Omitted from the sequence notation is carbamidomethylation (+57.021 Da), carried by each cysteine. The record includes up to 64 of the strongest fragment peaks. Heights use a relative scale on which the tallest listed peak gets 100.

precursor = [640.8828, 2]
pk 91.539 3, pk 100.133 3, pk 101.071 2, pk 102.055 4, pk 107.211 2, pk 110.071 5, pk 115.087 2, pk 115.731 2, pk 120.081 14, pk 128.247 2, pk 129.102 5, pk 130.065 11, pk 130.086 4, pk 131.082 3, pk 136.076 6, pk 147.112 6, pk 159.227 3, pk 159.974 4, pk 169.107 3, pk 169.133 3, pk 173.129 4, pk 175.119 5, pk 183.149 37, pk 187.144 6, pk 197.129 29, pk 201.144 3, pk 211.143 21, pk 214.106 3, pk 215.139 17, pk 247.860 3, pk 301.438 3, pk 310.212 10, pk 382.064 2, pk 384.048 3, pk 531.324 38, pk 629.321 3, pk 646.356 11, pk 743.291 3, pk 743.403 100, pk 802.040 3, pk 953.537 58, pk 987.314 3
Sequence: ITIPLPN[+0.9840]AALTR
Reliability: 0.99
Also possible: none
Calculated mass: 1279.7500 Da; Precursor error: +0.8 ppm; Protein: Reelin (RELN, P78509); Location: 635-646; Order not fixed by the main ion series: I1-T2, P4-L5, A8-T11
Fragment matches:
175.119	y1
183.149	int(IP-CO)
187.144	a2
197.129	b2-H2O
211.143	int(IP)
215.139	b2
310.212	b3-H2O
531.324	y5
629.321	y6-NH3
646.356	y6
743.403	y7
953.537	y9

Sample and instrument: This sample is of Homo sapiens origin. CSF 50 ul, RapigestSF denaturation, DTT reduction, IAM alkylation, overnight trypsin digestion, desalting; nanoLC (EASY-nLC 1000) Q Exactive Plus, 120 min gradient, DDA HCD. Conditions of this sample: material: cerebrospinal fluid. The peptides result from digestion with trypsin. The peak lists were processed by MaxQuant, which moves fragments of known charge to their 1+ m/z.